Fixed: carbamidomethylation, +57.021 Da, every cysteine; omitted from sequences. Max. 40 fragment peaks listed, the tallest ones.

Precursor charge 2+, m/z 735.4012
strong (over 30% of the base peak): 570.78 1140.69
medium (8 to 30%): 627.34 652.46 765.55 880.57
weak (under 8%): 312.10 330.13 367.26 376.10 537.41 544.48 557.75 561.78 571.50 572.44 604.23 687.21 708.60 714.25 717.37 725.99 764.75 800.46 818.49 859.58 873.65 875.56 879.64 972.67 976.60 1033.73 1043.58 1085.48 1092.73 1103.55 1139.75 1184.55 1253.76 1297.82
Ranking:
1. ESLPYDIDGIVIK[Label:13C(6)15N(2)], 99%
Elemental formula: C61[13C]6H108N12[15N]2O22
Precursor error: -1.8 ppm
Cleavages seen: 8 of 12
Species: Staphylococcus aureus
Measured neutral mass: 1468.788 Da
Residues the ladder does not order: E1-S2, G9-I10, V11-K13
Peak identities:
ion	m/z
b3-H2O	312.10
b3	330.13
y3	367.26
y5	537.41
y10++	570.78
y11++	627.34
y6	652.46
b6-H2O	687.21
y7	765.55
b7-H2O	800.46
b7	818.49
y8	880.57
y9	1043.58
b10-H2O	1085.48
b10	1103.55
y10	1140.69
y11	1253.76
b12-H2O	1297.82

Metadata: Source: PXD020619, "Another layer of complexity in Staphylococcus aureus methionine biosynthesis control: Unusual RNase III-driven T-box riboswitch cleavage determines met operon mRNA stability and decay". Sample source (organism): Staphylococcus aureus subsp. aureus str. Newman. The sample: strain: Newman; material: cells; medium: chemically defined medium without methionine; treatment: methionine addition after methionine deprivation; dose: 10 mM methionine. Proteolysis: trypsin. MS2 resolution: low (0.5 m/z tolerance).